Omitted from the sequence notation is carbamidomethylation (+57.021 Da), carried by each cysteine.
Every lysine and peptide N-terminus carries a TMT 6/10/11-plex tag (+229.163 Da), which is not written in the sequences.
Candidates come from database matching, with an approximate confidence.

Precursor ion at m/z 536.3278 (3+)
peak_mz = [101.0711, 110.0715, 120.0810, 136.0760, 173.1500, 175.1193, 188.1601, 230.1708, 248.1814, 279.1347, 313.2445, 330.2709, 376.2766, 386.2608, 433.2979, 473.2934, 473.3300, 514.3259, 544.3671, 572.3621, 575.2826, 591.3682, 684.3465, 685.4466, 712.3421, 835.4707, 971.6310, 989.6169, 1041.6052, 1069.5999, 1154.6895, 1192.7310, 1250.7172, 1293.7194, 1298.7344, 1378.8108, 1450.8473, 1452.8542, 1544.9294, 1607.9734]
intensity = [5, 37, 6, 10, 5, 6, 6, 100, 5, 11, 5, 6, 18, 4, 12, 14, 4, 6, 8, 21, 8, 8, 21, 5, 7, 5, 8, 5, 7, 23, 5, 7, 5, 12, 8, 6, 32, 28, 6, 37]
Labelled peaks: 376.28: y1 +K, 591.37: y3 +SQ, 101.07: immonium Q, 230.17: cleaved tag
Assignment: WKGWSQK
Confidence: 0.90
Next best: none close
PTMs: only the fixed ones | Precursor mass error: +1.0 ppm | Matched intensity: 25% | Protein: Chromobox protein homolog 8 (CBX8, Q9HC52) | Position in protein: 32-38 | Taxon: Homo sapiens | Residues whose order the peaks leave open: W1-W4, S5-Q6

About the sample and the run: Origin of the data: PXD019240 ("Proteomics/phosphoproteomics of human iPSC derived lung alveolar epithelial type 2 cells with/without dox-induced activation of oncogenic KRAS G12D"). This sample is of Homo sapiens origin. Protein digestion was performed with trypsin. The instrument was Q Exactive HF-X. Multiply charged fragments may be listed at their singly charged m/z, since the data were charge-deconvoluted.